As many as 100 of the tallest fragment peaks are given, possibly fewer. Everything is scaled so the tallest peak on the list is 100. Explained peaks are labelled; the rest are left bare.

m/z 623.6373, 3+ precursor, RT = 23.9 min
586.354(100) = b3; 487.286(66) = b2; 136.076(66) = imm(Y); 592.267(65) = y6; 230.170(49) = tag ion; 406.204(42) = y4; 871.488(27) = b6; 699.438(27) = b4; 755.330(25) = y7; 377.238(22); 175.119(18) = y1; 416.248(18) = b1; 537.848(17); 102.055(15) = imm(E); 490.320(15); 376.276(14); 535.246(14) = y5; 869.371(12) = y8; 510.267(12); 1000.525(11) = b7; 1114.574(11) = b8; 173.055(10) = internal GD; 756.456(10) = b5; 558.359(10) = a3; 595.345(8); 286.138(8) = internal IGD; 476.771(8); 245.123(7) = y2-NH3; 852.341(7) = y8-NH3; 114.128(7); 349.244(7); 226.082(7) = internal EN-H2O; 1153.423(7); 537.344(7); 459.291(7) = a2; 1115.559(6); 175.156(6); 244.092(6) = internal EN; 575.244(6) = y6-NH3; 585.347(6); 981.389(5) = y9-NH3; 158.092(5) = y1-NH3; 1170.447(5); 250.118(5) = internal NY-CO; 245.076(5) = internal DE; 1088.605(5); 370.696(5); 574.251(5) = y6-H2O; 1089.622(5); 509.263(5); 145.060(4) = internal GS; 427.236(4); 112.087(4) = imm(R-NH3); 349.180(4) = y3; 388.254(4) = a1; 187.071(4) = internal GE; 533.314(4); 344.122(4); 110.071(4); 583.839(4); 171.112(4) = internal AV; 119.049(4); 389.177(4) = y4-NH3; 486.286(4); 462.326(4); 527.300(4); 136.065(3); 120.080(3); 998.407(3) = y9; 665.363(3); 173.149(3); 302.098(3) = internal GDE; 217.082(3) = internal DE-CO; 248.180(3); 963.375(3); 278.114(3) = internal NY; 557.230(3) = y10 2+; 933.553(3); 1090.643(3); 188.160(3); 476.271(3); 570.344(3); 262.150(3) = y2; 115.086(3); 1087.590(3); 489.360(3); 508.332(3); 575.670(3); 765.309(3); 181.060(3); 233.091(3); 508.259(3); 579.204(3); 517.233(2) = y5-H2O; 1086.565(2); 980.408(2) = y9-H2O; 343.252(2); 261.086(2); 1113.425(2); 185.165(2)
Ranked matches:
1) (+229.16)-WAVIGDENYGEGSSR | 99%
Calculated monoisotopic mass: 1867.8903 Da
Share of listed intensity explained: 73%
Bonds covered: 14 of 14
From protein: Aconitate hydratase, mitochondrial (ACO2, Q8AYI3)
Residues: 659-673
Organism: Gallus gallus
Neutral mass: 1867.890 Da

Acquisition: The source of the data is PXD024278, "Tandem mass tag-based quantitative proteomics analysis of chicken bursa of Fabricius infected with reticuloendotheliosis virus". Sample source (organism): Gallus gallus. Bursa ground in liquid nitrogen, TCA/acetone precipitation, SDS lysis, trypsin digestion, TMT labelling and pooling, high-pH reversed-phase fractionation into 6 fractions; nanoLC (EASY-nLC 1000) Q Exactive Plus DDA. Conditions of this sample: strain: specific-pathogen-free chicken; material: bursa of Fabricius; fraction: 5. Protein digestion was performed with trypsin. Precursors were fragmented using HCD; instrument: Q Exactive Plus.